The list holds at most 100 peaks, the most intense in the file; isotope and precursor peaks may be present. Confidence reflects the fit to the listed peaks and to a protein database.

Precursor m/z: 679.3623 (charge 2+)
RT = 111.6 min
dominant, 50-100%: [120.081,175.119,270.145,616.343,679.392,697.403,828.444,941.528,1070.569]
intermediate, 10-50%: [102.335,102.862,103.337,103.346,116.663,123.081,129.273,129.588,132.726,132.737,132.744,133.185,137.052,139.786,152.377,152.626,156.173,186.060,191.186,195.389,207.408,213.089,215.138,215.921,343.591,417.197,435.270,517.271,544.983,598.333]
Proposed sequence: SSLEIMVYLFR
ID confidence: almost certain, 99%
Modifications: none
Chemical formula: C63H100N14O17S
Monoisotopic mass: 1356.7112 Da
Precursor mass error: -0.8 ppm
Cleavages seen: 7 of 10
Cleavage: one end was not made by the enzyme
Order not fixed by the main ion series: S1-L3, L9-F10
Ion assignments:
Imm-F 120.08
y(1) 175.12
b(3)-18 270.15
b(4) 417.20
y(3) 435.27
y(4) 598.33
y(5) 697.40
y(6) 828.44
y(7) 941.53
y(8) 1070.57

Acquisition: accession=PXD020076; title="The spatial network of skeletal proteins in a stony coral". Taxonomy: Stylophora pistillata. The study maps spatial protein–protein interactions among the organic matrix proteins embedded in the skeleton of the stony coral Stylophora pistillata. Cleaned, powdered skeleton was chemically cross-linked with BS3, then decalcified in EDTA, giving EDTA-soluble and EDTA-insoluble protein fractions. Cross-linked peptides were identified by tandem mass spectrometry to build interaction networks. Bleached skeletal powder cross-linked with BS3 (5 or 10 mM), decalcified in 0.5 M EDTA into soluble and insoluble fractions, SDS-PAGE stacked, in-gel trypsin digestion; C18 reversed-phase LC-MS/MS on Q Exactive HF, cross-link search. The proteins were cleaved with trypsin. Spectra were acquired on Q Exactive HF.